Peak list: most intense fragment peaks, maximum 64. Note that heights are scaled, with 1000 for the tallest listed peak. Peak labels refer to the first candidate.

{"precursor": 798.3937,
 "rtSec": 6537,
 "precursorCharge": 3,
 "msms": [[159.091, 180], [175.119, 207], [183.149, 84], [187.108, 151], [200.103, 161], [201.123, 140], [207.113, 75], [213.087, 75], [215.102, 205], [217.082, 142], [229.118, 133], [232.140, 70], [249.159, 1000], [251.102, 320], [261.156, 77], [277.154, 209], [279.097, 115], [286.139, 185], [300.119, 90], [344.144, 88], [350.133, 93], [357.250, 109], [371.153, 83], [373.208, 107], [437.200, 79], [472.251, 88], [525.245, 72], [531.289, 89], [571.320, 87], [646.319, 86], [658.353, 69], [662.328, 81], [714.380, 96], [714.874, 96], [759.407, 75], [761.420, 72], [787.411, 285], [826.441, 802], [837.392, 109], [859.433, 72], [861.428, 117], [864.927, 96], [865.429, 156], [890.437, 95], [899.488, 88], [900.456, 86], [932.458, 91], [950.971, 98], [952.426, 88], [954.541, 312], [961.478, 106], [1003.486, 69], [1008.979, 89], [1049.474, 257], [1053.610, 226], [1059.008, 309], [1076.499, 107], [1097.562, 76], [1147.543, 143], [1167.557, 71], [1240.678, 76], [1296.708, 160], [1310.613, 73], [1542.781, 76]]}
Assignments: {"y1": 175.119, "y5": 571.320, "y6": 658.353, "y8": 826.441, "y9": 954.541, "y10": 1053.610, "y12": 1296.708, "y13 2+": 714.380, "y14": 1542.781, "y15 2+": 864.927, "y16 2+": 900.456, "y17 2+": 950.971, "y19 2+": 1059.008, "b2": 277.154, "a2": 249.159, "internal TD": 217.082, "immonium W": 159.091, "y15 2+ isotope": 865.429}
Call: YITDTAWDMGWVKPASPVAER
Estimated probability: 99%
Modified residues: none
Formula: C109H161N27O32S
Precursor mass error: +3.0 ppm
Intensity explained: 46%
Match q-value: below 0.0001
Protein's organism: Ruegeria pomeroyi
Stretches of unproven order: Y1-I2, T3-D4, G10-W11, P14-A15, P17-E20

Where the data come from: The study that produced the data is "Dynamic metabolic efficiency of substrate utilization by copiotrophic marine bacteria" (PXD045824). The study covers Alteromonas macleodii and Ruegeria pomeroyi DSS-3. The sample: strain: DSS-3; material: cells; medium: acetate. The proteins were cleaved with trypsin. Spectra were acquired on Orbitrap Fusion.